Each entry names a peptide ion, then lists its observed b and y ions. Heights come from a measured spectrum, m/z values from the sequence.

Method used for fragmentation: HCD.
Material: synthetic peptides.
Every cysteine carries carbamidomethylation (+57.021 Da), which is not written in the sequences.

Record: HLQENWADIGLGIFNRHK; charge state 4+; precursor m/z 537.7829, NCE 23
147.113 2 (y_1),
251.150 2 (b_2),
311.651 3 (b_5^2),
379.209 3 (b_3),
385.565 1 (y_10^3),
404.690 16 (b_6^2),
423.907 1 (y_11^3),
440.209 6 (b_7^2),
447.586 3 (y_12^3),
492.791 4 (y_8^2),
497.723 2 (b_8^2),
508.251 5 (b_4),
509.612 4 (y_13^3),
521.301 36 (y_9^2),
577.843 19 (y_10^2),
622.294 32 (b_5),
635.357 100 (y_11^2),
668.006 1 (b_17^3),
670.875 59 (y_12^2),
701.384 2 (y_5),
763.915 10 (y_13^2),
808.374 15 (b_6),
871.490 1 (y_7),
879.411 2 (b_7),
994.438 5 (b_8)

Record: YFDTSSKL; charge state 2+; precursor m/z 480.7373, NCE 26
132.102 3 (y_1),
260.197 6 (y_2),
311.139 22 (b_2),
347.229 5 (y_3),
399.206 2 (y_7^2),
415.190 1 (b_7^2),
426.166 7 (b_3),
434.261 8 (y_4),
527.214 2 (b_4),
535.309 19 (y_5),
650.336 100 (y_6),
701.278 1 (b_6),
797.404 39 (y_7),
829.373 1 (b_7)

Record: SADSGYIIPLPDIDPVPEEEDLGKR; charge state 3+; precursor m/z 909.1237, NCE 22
159.076 2 (b_2),
175.119 1 (y_1),
274.103 3 (b_3),
360.235 1 (y_3),
361.135 3 (b_4),
418.157 4 (b_5),
473.319 1 (y_4),
536.767 9 (y_9^2),
581.220 13 (b_6),
634.828 4 (y_11^2),
692.341 1 (y_12^2),
694.304 19 (b_7),
717.389 1 (y_6),
748.883 1 (y_13^2),
807.388 22 (b_8),
846.432 1 (y_7),
854.923 15 (y_15^2),
904.441 1 (b_9),
911.465 2 (y_16^2),
959.991 100 (y_17^2),
1016.534 36 (y_18^2),
1017.525 18 (b_10),
1072.527 5 (y_9),
1073.076 17 (y_19^2),
1154.607 5 (y_20^2),
1183.118 4 (y_21^2),
1226.634 2 (y_22^2),
1268.648 4 (y_11),
1284.147 1 (y_23^2),
1383.675 1 (y_12),
1457.716 1 (b_14),
1496.759 1 (y_13),
1653.837 1 (b_16),
1708.839 1 (y_15)

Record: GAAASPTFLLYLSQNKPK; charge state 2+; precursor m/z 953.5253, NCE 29
129.066 5 (b_2),
147.113 9 (y_1),
200.103 36 (b_3),
244.166 28 (y_2),
271.140 24 (b_4),
358.172 38 (b_5),
372.261 5 (y_3),
455.225 4 (b_6),
486.303 8 (y_4),
545.816 5 (y_9^2),
614.362 9 (y_5),
675.893 6 (y_11^2),
701.394 39 (y_6),
703.341 5 (b_8),
774.943 96 (y_13^2),
814.478 39 (y_7),
816.425 11 (b_9),
818.459 40 (y_14^2),
853.977 15 (y_15^2),
889.496 12 (y_16^2),
929.509 7 (b_10),
977.541 58 (y_8),
1090.625 50 (y_9),
1092.572 5 (b_11),
1203.710 36 (y_10),
1205.656 7 (b_12),
1350.778 18 (y_11),
1451.826 15 (y_12),
1548.878 100 (y_13),
1635.911 24 (y_14)

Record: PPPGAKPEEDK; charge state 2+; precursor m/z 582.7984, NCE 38
147.113 21 (y_1),
195.113 19 (b_2),
262.140 23 (y_2),
391.182 5 (y_3),
437.219 5 (y_8^2),
485.746 84 (y_9^2),
534.272 100 (y_10^2),
548.319 3 (b_6),
617.278 68 (y_5),
745.373 8 (y_6),
816.410 6 (y_7),
873.431 19 (y_8),
970.484 76 (y_9),
1067.537 17 (y_10)

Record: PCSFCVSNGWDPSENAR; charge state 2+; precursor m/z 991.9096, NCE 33
175.119 5 (y_1),
246.156 2 (y_2),
258.091 24 (b_2),
345.123 15 (b_3),
360.199 7 (y_3),
489.242 3 (y_4),
492.191 6 (b_4),
576.274 2 (y_5),
652.222 6 (b_5),
673.326 100 (y_6),
751.290 3 (b_6),
788.353 8 (y_7),
838.322 1 (b_7),
952.365 1 (b_8),
974.433 4 (y_8),
1031.454 10 (y_9),
1145.497 6 (y_10),
1232.529 20 (y_11),
1310.493 2 (b_11),
1331.597 7 (y_12),
1491.628 7 (y_13),
1638.697 2 (y_14),
1725.729 5 (y_15)

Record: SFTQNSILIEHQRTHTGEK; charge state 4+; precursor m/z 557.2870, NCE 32
147.113 57 (y_1),
235.108 31 (b_2),
333.177 15 (y_3),
434.225 17 (y_4),
547.279 25 (y_9^2),
571.283 10 (y_5),
611.800 45 (y_10^2),
668.342 70 (y_11^2),
724.884 100 (y_12^2),
781.426 14 (y_13^2),
824.942 24 (y_14^2),
881.963 65 (y_15^2)

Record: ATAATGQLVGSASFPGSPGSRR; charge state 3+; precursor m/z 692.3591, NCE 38
173.092 64 (b_2),
175.119 100 (y_1),
244.129 36 (b_3),
315.166 19 (b_4),
407.220 55 (y_8^2),
524.270 14 (y_10^2),
559.789 13 (y_11^2),
572.326 8 (y_5),
631.815 84 (y_13^2),
681.350 68 (y_14^2),
737.892 58 (y_15^2),
801.921 20 (y_16^2),
813.433 36 (y_8),
813.446 36 (b_9),
830.432 79 (y_17^2),
880.956 70 (y_18^2),
916.474 50 (y_19^2),
951.993 44 (y_20^2),
1047.533 10 (y_10)

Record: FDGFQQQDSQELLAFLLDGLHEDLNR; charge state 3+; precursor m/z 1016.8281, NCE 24
175.119 8 (y_1),
263.103 8 (b_2),
320.124 43 (b_3),
392.191 8 (y_6^2),
402.246 24 (y_3),
467.193 26 (b_4),
477.244 52 (y_8^2),
517.273 8 (y_4),
591.299 21 (y_10^2),
595.251 53 (b_5),
646.315 11 (y_5),
647.841 17 (y_11^2),
721.375 28 (y_12^2),
723.310 41 (b_6),
756.894 29 (y_13^2),
783.374 37 (y_6),
813.436 33 (y_14^2),
851.368 21 (b_7),
869.978 19 (y_15^2),
934.499 19 (y_16^2),
953.480 46 (y_8),
966.395 21 (b_8),
998.529 24 (y_17^2),
1042.045 56 (y_18^2),
1068.507 47 (y_9),
1099.558 95 (y_19^2),
1163.587 90 (y_20^2),
1181.591 39 (y_10),
1227.617 100 (y_21^2),
1291.646 24 (y_22^2),
1294.675 28 (y_11),
1441.743 20 (y_12),
1512.781 9 (y_13),
1536.697 7 (b_13)

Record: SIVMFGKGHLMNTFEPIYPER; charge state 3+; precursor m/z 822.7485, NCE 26
175.119 27 (y_1),
201.123 61 (b_2),
300.192 38 (b_3),
304.162 8 (y_2),
387.711 27 (y_6^2),
401.214 20 (y_3),
431.232 15 (b_4),
479.252 8 (b_9^2),
564.278 10 (y_4),
658.336 11 (b_12^2),
708.860 13 (b_13^2),
774.414 100 (y_6),
903.457 26 (y_7),
944.972 16 (y_16^2),
1018.507 17 (y_17^2),
1050.526 19 (y_8),
1084.027 42 (y_18^2),
1133.561 44 (y_19^2),
1265.616 19 (y_10)